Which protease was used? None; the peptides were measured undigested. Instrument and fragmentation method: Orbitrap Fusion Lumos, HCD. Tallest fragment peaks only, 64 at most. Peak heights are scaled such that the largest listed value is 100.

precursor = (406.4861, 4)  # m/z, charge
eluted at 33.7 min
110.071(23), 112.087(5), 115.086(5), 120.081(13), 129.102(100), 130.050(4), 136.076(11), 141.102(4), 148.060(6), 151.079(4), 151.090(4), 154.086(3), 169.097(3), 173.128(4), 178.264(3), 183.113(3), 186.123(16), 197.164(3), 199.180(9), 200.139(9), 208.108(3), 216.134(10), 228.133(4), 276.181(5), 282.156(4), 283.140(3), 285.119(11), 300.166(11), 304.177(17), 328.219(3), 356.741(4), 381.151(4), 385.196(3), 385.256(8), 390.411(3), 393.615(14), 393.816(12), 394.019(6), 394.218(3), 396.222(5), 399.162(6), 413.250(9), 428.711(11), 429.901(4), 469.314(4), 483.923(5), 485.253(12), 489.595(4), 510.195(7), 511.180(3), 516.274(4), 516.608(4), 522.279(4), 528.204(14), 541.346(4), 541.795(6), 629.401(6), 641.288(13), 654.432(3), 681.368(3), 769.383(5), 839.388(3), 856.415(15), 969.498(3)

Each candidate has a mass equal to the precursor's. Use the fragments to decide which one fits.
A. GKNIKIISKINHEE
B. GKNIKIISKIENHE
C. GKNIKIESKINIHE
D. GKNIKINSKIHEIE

B - GKNIKIISKIENHE.

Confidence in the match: almost certain
Ion assignments: 110.07 (imm. H); 186.12 (b2); 856.42 (y7); 528.20 (y4); 641.29 (y5); 485.25 (y8++); 300.17 (b3); 428.71 (y7++); 285.12 (y2); 216.13 (int(SK)); 200.14 (int(NI-CO)); 413.25 (b4); 385.26 (a4); 510.20 (y4-H2O); 541.80 (y9++); 399.16 (y3); 148.06 (y1); 396.22 (b4-NH3); 769.38 (y6); 228.13 (int(NI)); 469.31 (int(NIKI)); 130.05 (y1-H2O); 541.35 (b5); 381.15 (y3-H2O); 282.16 (b3-H2O); 654.43 (b6); 839.39 (y7-NH3); 283.14 (b3-NH3); 969.50 (y8); 511.18 (y4-NH3); 385.20 (y6++); 169.10 (b2-NH3); 328.22 (b9+++)